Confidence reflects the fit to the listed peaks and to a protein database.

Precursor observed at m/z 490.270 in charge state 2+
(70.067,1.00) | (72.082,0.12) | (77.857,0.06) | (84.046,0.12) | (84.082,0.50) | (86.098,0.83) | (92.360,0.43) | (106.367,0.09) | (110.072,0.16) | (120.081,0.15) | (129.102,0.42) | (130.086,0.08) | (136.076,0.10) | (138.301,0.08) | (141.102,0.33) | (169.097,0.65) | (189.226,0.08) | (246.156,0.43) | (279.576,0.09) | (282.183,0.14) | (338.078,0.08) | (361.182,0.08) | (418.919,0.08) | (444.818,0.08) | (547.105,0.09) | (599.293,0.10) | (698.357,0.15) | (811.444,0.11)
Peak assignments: 70.067 Imm-P, 72.082 Imm-V, 86.098 Imm-L/I, 110.072 Imm-H, 141.102 a_2, 169.097 b_2, 246.156 y_2, 282.183 b_3, 361.182 y_3, 599.293 y_5, 698.357 y_6, 811.444 y_7
Proposed peptide: PALVTHDAR
Confidence: 99%
Could also be: n/a
Calculated monoisotopic mass: 978.5247 Da | Intensity explained: 62% | Backbone bonds with an ion: 5 of 8 | Measured neutral mass: 978.525 Da | Residues whose order the peaks leave open: P1-A2, T5-H6, A8-R9

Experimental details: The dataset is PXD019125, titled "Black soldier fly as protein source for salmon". The sample originates from Salmo salar. Sample details: material: skin mucus; time: 7 weeks of feeding. Enzyme: trypsin. Fragmentation was carried out by HCD, with Q Exactive as the instrument.